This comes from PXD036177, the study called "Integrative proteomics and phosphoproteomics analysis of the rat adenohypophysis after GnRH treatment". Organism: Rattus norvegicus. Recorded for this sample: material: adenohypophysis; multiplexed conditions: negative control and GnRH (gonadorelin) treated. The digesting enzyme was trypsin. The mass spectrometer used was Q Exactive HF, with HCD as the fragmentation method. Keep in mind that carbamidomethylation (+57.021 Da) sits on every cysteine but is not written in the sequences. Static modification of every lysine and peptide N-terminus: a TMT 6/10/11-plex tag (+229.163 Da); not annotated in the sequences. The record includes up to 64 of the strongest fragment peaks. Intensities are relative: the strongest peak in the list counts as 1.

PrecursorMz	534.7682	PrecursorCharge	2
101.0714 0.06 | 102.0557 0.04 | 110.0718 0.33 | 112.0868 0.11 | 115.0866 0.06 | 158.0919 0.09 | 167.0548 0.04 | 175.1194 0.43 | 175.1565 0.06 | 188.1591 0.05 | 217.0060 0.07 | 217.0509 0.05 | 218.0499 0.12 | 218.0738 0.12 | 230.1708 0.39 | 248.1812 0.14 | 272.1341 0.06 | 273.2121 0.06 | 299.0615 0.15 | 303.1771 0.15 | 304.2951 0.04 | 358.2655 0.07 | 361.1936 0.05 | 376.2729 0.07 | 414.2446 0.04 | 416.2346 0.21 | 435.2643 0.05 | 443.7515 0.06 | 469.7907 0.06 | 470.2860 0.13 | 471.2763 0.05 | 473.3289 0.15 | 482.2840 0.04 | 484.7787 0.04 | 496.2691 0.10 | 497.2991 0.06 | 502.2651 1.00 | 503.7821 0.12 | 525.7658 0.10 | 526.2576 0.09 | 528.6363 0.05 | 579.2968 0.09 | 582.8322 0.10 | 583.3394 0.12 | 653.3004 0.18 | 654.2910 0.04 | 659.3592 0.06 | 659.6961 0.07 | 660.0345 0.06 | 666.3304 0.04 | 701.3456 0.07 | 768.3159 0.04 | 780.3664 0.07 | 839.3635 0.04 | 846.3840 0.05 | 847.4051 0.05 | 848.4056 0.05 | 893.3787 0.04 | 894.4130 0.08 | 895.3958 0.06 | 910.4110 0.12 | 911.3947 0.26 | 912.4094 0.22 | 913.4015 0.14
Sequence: ADYSNNR
Conf.: firm
Chemical formula: C41[13C]4H70N13[15N]O16
Calculated monoisotopic mass: 1067.5199 Da
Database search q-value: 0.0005
Protein match: Beta-glucuronidase (Gusb, P06760)
Protein's organism: Rattus norvegicus
Neutral mass: 1067.522 Da
Residues the ladder does not order: A1-D2
Fragment matches:
101.0714 0.06 <unknown> | 102.0557 0.04 <unknown> | 110.0718 0.33 <unknown> | 112.0868 0.11 <imm R-NH3> | 115.0866 0.06 <unknown> | 158.0919 0.09 <y1-NH3> | 167.0548 0.04 <unknown> | 175.1194 0.43 <y1> | 175.1565 0.06 <unknown> | 188.1591 0.05 <unknown> | 217.0060 0.07 <unknown> | 217.0509 0.05 <unknown> | 218.0499 0.12 <unknown> | 218.0738 0.12 <unknown> | 230.1708 0.39 <whole tag> | 248.1812 0.14 <unknown> | 272.1341 0.06 <y2-NH3> | 273.2121 0.06 <a1> | 299.0615 0.15 <unknown> | 303.1771 0.15 <unknown> | 304.2951 0.04 <unknown> | 358.2655 0.07 <unknown> | 361.1936 0.05 <unknown> | 376.2729 0.07 <unknown> | 414.2446 0.04 <unknown> | 416.2346 0.21 <b2> | 435.2643 0.05 <unknown> | 443.7515 0.06 <unknown> | 469.7907 0.06 <unknown> | 470.2860 0.13 <unknown> | 471.2763 0.05 <unknown> | 473.3289 0.15 <unknown> | 482.2840 0.04 <unknown> | 484.7787 0.04 <unknown> | 496.2691 0.10 <unknown> | 497.2991 0.06 <unknown> | 502.2651 1.00 <unknown> | 503.7821 0.12 <unknown> | 525.7658 0.10 <prec-H2O++> | 526.2576 0.09 <prec-NH3++> | 528.6363 0.05 <unknown> | 579.2968 0.09 <b3> | 582.8322 0.10 <unknown> | 583.3394 0.12 <unknown> | 653.3004 0.18 <y5> | 654.2910 0.04 <unknown> | 659.3592 0.06 <unknown> | 659.6961 0.07 <unknown> | 660.0345 0.06 <unknown> | 666.3304 0.04 <b4> | 701.3456 0.07 <unknown> | 768.3159 0.04 <unknown> | 780.3664 0.07 <b5> | 839.3635 0.04 <unknown> | 846.3840 0.05 <unknown> | 847.4051 0.05 <unknown> | 848.4056 0.05 <unknown> | 893.3787 0.04 <unknown> | 894.4130 0.08 <b6> | 895.3958 0.06 <unknown> | 910.4110 0.12 <unknown> | 911.3947 0.26 <unknown> | 912.4094 0.22 <unknown> | 913.4015 0.14 <unknown>